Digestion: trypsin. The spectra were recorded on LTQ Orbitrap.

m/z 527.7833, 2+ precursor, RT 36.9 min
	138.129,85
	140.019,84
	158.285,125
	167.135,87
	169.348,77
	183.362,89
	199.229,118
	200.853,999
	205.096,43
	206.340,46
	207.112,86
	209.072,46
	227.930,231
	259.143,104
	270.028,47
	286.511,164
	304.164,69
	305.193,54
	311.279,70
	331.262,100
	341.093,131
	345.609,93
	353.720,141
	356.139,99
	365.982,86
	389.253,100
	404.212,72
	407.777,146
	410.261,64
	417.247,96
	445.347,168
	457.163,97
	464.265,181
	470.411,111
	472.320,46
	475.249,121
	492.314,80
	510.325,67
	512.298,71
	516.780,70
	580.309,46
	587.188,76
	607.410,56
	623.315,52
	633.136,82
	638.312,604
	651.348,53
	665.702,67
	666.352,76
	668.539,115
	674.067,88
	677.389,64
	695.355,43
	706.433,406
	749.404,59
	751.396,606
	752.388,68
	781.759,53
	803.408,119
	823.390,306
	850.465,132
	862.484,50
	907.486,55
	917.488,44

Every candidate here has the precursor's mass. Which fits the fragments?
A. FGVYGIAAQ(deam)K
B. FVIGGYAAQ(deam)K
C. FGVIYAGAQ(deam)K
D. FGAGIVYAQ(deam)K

C fits best. How many b and y ions match? 5 for A, 3 for B, 11 for C and 3 for D.

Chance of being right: 0.95
What each peak is: {"y7": 751.396, "y6": 638.312, "y8": 850.465, "y5": 475.249, "a4": 389.253, "b4": 417.247, "y4": 404.212, "b3": 304.164, "y9": 907.486, "b6": 651.348, "b5": 580.309, "b2": 205.096}